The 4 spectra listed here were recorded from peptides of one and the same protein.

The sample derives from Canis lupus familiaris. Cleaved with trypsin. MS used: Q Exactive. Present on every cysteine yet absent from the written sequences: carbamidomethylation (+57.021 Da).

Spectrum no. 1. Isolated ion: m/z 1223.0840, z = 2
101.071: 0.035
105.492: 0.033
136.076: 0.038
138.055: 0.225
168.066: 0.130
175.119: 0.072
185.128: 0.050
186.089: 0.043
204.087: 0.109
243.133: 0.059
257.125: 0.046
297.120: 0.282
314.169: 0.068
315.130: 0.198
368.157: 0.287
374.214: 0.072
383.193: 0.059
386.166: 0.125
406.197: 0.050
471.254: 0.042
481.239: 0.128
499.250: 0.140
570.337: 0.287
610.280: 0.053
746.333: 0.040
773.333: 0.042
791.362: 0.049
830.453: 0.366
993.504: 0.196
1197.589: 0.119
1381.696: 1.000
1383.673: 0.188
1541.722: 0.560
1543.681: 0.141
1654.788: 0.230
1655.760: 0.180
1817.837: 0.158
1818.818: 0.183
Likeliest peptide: EGQALEYLCPSGFYPYPVQAR
Match probability: 0.99
Matched peaks: imm. Q (101.071) | imm. Y (136.076) | y1 (175.119) | int(AL) (185.128) | int(GQ) (186.089) | int(LE) (243.133) | int(GQA) (257.125) | b3-H2O (297.120) | int(ALE) (314.169) | b3 (315.130) | b4-H2O (368.157) | y3 (374.214) | b4 (386.166) | int(LEY) (406.197) | a5 (471.254) | b5-H2O (481.239) | b5 (499.250) | y5 (570.337) | b6-H2O (610.280) | b7-H2O (773.333) | b7 (791.362) | y7 (830.453) | y8 (993.504) | y10 (1197.589) | y12 (1381.696) | y13 (1541.722) | y14 (1654.788) | y15 (1817.837)

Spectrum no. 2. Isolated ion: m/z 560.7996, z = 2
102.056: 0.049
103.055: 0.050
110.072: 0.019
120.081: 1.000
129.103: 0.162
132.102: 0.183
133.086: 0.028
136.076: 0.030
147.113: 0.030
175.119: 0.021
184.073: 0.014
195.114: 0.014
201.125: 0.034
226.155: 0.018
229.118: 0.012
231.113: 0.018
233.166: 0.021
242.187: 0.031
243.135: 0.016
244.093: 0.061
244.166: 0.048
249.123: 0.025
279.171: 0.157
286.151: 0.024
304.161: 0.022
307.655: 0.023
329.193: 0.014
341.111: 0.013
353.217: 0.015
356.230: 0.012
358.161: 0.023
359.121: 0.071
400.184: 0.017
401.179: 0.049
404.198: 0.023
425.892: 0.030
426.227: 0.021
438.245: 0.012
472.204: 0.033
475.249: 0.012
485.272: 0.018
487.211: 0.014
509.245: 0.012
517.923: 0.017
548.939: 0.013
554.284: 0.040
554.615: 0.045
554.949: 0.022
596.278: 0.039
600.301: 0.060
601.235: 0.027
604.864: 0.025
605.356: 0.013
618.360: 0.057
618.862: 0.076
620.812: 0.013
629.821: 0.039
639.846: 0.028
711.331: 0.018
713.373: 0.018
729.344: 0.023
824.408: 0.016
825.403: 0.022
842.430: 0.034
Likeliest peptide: LKNEDLEFL
Match probability: 0.98
Matched peaks: imm. E (102.056) | imm. F (120.081) | y1 (132.102) | int(DL-CO) (201.125) | int(DL) (229.118) | b2 (242.187) | int(LE) (243.135) | int(NE) (244.093) | y2 (279.171) | int(NED-H2O) (341.111) | b3 (356.230) | int(EDL) (358.161) | int(NED) (359.121) | int(NEDL) (472.204) | b4 (485.272) | b5 (600.301) | b7-H2O (824.408) | b7-NH3 (825.403) | b7 (842.430)

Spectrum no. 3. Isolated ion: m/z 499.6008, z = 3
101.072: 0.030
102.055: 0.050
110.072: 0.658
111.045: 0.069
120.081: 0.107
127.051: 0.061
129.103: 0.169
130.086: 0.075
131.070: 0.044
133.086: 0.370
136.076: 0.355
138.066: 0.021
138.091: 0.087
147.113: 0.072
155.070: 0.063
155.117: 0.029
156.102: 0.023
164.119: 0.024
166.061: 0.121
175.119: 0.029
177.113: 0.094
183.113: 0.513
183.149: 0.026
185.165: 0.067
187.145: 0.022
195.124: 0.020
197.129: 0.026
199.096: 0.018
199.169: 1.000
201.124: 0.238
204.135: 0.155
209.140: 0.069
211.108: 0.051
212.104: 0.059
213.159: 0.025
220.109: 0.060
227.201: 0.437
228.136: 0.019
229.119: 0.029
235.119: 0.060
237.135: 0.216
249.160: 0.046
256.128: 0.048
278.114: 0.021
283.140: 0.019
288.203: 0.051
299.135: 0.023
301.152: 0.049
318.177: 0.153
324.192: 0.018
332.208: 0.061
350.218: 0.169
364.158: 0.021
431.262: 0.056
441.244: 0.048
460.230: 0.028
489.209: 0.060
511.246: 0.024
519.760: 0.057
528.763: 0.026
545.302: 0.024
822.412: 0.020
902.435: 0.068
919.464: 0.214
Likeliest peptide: EVLVHPNYNINGK
Match probability: 0.99
Matched peaks: a1 (102.055) | imm. H (110.072) | y1-H2O (129.103) | y1-NH3 (130.086) | imm. Y (136.076) | y1 (147.113) | a2 (201.124) | y2 (204.135) | b2-H2O (211.108) | b2 (229.119) | y3-NH3 (301.152) | y3 (318.177) | b3-H2O (324.192) | int(LVH) (350.218) | y4 (431.262) | int(PNYN) (489.209) | y9 2+ (528.763) | y5 (545.302) | y7 (822.412) | y8-NH3 (902.435) | y8 (919.464)

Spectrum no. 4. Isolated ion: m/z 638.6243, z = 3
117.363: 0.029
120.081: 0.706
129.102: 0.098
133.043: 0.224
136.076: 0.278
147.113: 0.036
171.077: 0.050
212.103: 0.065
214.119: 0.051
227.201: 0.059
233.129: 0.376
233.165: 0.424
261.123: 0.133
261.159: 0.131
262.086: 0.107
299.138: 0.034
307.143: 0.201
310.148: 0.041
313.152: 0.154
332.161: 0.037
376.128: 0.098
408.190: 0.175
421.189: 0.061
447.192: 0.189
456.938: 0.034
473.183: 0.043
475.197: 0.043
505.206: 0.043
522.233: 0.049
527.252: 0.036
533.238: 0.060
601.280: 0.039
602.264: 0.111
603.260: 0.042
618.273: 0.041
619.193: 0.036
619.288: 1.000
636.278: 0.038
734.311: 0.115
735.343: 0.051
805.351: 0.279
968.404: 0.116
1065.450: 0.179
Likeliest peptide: FLCTGGVNPYADPNTCK
Match probability: 0.99
Matched peaks: imm. F (120.081) | y1-H2O (129.102) | imm. C(cam) (133.043) | imm. Y (136.076) | y1 (147.113) | int(NP) (212.103) | int(VN) (214.119) | int(PY-CO) (233.129) | a2 (233.165) | int(PY) (261.123) | b2 (261.159) | int(CT) (262.086) | y2 (307.143) | y5 2+ (310.148) | int(PNT) (313.152) | int(PYA) (332.161) | int(NTC) (376.128) | y3 (408.190) | b3 (421.189) | int(PNTC) (473.183) | y4-NH3 (505.206) | b4 (522.233) | y9 2+ (533.238) | y5-H2O (601.280) | y5-NH3 (602.264) | b6-H2O (618.273) | y5 (619.288) | b6 (636.278) | y6 (734.311) | b7 (735.343) | y7 (805.351) | y8 (968.404) | y9 (1065.450)

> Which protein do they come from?
Complement factor B (CFB, A0A8C0RS56).

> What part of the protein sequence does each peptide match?
EGQALEYLCPSGFYPYPVQAR (84-104), EVLVHPNYNINGK (581-593), FLCTGGVNPYADPNTCK (713-729), LKNEDLEFL (789-797).

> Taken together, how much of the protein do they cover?
Coverage by residue: 60 of 797 (8%).